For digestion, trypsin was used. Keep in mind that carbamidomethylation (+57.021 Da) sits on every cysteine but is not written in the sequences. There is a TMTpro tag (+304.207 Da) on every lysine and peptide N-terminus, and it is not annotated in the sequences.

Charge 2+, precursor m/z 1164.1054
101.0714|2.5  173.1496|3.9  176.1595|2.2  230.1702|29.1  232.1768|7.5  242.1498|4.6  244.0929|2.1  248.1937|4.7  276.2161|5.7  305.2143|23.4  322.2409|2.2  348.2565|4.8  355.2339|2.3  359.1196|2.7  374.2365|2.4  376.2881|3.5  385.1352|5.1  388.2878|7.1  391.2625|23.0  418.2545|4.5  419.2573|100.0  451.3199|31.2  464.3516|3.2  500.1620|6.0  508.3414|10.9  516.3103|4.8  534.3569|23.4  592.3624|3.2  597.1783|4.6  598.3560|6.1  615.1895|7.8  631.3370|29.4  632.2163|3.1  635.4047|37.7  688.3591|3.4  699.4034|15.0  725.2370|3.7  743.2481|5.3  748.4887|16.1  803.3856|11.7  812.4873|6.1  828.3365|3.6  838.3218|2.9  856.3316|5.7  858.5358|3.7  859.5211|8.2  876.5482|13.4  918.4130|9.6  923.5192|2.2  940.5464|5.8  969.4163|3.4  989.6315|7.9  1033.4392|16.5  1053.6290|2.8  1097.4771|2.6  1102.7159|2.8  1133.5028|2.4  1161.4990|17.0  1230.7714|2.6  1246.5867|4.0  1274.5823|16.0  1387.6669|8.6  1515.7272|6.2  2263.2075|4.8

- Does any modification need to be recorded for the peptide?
  Yes. To be listed: oxidation on M14.

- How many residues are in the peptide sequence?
  A total of 15 residues.

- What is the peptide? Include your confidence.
  NPDGDDDQLIQITM[Oxidation]K, 0.99

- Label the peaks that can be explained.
  419.2573 b1; 635.4047 y3-CH4SO; 451.3199 y1; 631.3370 b3; 534.3569 y2-CH4SO; 305.2143 cleaved tag; 391.2625 a1; 1161.4990 b8; 1033.4392 b7; 748.4887 y4-CH4SO; 1274.5823 b9; 699.4034 y3; 876.5482 y5-CH4SO; 803.3856 b5; 918.4130 b6; 1387.6669 b10; 989.6315 y6-CH4SO; 615.1895 PDGDDD internal; 1515.7272 b11; 598.3560 y2; 812.4873 y4; 500.1620 PDGDD internal; 940.5464 y5; 385.1352 PDGD internal; 516.3103 b2; 242.1498 QL internal; 1246.5867 a9; 688.3591 b4; 1102.7159 y7-CH4SO; 1053.6290 y6; 359.1196 DDQ internal; 1230.7714 y8-CH4SO; 101.0714 imm. Q; 1133.5028 a8; 355.2339 QLI internal; 923.5192 y5-NH3; 244.0929 DQ internal

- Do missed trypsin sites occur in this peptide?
  No missed sites.